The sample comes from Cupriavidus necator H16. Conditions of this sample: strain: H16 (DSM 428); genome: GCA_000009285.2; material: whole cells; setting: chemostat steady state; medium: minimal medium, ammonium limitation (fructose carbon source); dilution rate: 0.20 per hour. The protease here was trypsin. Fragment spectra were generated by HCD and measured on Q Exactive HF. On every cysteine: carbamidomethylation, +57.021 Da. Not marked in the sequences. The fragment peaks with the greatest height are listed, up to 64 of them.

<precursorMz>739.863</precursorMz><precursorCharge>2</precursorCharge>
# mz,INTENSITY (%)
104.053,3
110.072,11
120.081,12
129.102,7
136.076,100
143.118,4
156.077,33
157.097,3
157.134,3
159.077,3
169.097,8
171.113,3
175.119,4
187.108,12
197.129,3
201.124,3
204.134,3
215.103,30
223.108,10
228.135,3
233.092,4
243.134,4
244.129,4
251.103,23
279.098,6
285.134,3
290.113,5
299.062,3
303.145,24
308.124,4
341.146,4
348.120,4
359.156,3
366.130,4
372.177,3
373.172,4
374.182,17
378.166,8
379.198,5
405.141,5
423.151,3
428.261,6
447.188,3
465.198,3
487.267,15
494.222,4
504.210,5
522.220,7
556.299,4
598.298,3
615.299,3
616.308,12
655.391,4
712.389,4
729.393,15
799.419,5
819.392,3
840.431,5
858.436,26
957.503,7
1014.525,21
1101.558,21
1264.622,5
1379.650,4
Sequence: VDYSGVELELAFH
Estimated confidence: 99%
Not ruled out: none found
Modifications: none; Chemical formula: C68H99N15O22; Intensity explained: 85%; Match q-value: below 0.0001; Precursor neutral mass: 1477.711 Da; Order taken from the database: none
Fragment ions: 110.072 (H immonium); 120.081 (F immonium); 129.102 (GV-CO internal); 136.076 (Y immonium); 156.077 (y1); 157.097 (GV internal); 187.108 (a2); 215.103 (b2); 223.108 (YS-CO internal); 233.092 (YS-H2O internal); 243.134 (EL internal); 244.129 (SGV internal); 251.103 (YS internal); 279.098 (DY internal); 285.134 (y2-H2O); 290.113 (YSG-H2O internal); 303.145 (y2); 308.124 (YSG internal); 348.120 (DYS-H2O internal); 366.130 (DYS internal); 372.177 (ELE internal); 373.172 (SGVE internal); 374.182 (y3); 378.166 (b3); 423.151 (DYSG internal); 447.188 (b4-H2O); 465.198 (b4); 487.267 (y4); 494.222 (a5); 504.210 (b5-H2O); 522.220 (b5); 598.298 (y5-H2O); 616.308 (y5); 729.393 (y6); 840.431 (y7-H2O); 858.436 (y7); 957.503 (y8); 1014.525 (y9); 1101.558 (y10); 1264.622 (y11); 1379.650 (y12)